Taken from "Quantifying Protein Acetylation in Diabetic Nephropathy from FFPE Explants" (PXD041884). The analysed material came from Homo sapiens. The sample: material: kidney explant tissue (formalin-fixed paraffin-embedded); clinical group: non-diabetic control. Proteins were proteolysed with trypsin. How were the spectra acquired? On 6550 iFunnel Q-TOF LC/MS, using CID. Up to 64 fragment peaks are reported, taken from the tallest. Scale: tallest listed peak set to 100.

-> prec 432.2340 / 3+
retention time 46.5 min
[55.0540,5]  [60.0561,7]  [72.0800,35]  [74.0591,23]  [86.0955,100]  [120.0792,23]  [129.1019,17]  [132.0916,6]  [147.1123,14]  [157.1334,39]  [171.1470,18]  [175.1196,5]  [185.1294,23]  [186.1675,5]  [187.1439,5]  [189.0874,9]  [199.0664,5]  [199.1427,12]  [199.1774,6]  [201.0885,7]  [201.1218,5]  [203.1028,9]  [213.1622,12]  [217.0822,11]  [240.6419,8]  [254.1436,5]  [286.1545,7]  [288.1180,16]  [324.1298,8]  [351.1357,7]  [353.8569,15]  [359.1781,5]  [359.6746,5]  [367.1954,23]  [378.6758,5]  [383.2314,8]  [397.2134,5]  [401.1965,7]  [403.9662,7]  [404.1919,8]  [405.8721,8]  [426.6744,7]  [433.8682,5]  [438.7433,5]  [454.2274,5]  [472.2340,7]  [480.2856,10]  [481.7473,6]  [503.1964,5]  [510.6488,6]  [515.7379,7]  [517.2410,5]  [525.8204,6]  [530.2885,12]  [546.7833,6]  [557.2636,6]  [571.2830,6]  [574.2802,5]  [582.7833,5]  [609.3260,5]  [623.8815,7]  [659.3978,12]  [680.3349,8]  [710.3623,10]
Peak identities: 74.0591 is y1++ | 86.0955 is Imm-L/I | 129.1019 is y1-H2O | 147.1123 is y1 | 157.1334 is a2 | 185.1294 is b2 | 189.0874 is internal SE-CO | 201.1218 is internal LS | 217.0822 is internal SE | 240.6419 is y4++ | 254.1436 is b3-H2O | 288.1180 is internal SEA | 367.1954 is y3 | 401.1965 is b4 | 438.7433 is y8-H2O++ | 454.2274 is b5-H2O | 472.2340 is b5 | 480.2856 is y4 | 546.7833 is y10-H2O++ | 609.3260 is y5 | 710.3623 is y6
Likeliest peptide: ALSEALTELGYK
Assignment confidence: confident, 99%
Mods: none
Elemental formula: C58H95N13O20
Theoretical neutral mass: 1293.6816 Da
Intensity explained: 50%
Bond coverage: 8 of 11
Source protein: Serine hydroxymethyltransferase, cytosolic (SHMT1, P34896)
Location: 337-348
Measured neutral mass: 1293.680 Da
Order not shown by the fragments: A1-L2, S3-E4, G10-Y11